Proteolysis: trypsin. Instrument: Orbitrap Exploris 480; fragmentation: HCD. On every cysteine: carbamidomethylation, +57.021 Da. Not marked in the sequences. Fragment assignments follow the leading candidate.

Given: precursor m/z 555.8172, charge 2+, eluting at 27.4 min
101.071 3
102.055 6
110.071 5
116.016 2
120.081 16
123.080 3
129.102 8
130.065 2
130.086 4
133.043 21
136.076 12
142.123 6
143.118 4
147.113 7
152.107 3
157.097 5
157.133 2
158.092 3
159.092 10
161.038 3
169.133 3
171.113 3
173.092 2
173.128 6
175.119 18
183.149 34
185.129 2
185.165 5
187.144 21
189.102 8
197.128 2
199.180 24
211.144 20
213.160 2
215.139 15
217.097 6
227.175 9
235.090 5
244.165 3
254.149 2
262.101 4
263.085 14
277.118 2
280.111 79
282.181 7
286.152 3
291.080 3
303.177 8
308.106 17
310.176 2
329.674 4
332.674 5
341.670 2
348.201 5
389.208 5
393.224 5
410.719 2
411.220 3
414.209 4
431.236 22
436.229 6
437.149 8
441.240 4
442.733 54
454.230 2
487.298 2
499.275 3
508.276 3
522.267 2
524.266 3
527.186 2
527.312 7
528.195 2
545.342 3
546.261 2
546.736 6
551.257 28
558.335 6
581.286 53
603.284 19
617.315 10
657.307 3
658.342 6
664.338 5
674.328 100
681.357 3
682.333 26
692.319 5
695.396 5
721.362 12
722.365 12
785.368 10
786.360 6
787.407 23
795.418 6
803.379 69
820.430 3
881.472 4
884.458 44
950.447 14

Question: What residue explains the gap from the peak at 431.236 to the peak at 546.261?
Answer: Taking the difference yields 115.025, in agreement with aspartate (D), residue mass 115.027.

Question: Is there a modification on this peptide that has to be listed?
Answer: None to report.

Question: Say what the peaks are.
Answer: 175.12 y1 +R; 303.18 y2 +Q; 431.24 y3 +Q; 546.26 y4 +D; 603.28 y5 +G; 787.41 y7 +LA; 884.46 y8 +P; 442.73 y8++; 499.28 y9++ +L; 227.18 b2 +IL; 158.09 y1-NH3; 286.15 y2-NH3; 414.21 y3-NH3; 199.18 a2; 282.18 int PLA; 454.23 int PLAGD; 101.07 Q immonium

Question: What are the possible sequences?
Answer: ILPLAGDQQR
P(correct): 99%

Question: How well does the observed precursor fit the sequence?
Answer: Calc. m/z 555.8169, error +0.5 ppm.